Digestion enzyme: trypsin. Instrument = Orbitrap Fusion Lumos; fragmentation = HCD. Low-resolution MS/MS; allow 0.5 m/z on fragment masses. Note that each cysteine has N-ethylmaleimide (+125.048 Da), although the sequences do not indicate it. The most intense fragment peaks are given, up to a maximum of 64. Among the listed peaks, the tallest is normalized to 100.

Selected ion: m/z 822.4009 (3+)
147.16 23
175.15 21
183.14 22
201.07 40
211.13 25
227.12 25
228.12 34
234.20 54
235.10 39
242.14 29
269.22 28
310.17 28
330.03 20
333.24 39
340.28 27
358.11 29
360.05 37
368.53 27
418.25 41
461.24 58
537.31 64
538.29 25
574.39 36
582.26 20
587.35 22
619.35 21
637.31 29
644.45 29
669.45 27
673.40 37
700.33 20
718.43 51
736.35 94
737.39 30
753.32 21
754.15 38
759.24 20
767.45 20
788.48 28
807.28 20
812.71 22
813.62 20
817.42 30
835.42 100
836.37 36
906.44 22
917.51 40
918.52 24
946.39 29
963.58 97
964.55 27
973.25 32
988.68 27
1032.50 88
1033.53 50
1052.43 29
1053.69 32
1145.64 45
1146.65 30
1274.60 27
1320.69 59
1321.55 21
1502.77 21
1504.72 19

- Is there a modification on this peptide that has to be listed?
  No, none to report.

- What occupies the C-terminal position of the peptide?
  It is lysine (K).

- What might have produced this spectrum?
  HPSVESVVQCEIDEDVIQVSK [firm, 99%]

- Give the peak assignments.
  147.16 -> y1, 211.13 -> b4++, 234.20 -> y2, 333.24 -> y3, 418.25 -> b8++, 461.24 -> y4, 574.39 -> y5, 587.35 -> b10-H2O++, 619.35 -> b6-H2O, 637.31 -> b6, 673.40 -> y6, 736.35 -> b7, 737.39 -> b7 M+1, 788.48 -> y7, 817.42 -> b8-H2O, 835.42 -> b8, 836.37 -> b8 M+1, 906.44 -> y15-NH3++ or y15-H2O++, 917.51 -> y8, 918.52 -> y8 M+1, 946.39 -> b16++ or b9-NH3, 963.58 -> b9, 964.55 -> b9 M+1, 1032.50 -> y9, 1033.53 -> y9 M+1, 1145.64 -> y10, 1146.65 -> y10 M+1, 1274.60 -> y11, 1320.69 -> b11, 1321.55 -> b11 M+1, 1502.77 -> y12

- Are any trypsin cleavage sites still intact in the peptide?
  No site was missed.

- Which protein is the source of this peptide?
  Spermidine synthase (SRM, P19623, Homo sapiens), residues 114 to 134.

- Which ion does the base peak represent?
  The peak at m/z 835.42 belongs to b8, i.e. the first 8 residues (HPSVESVV), charge 1+.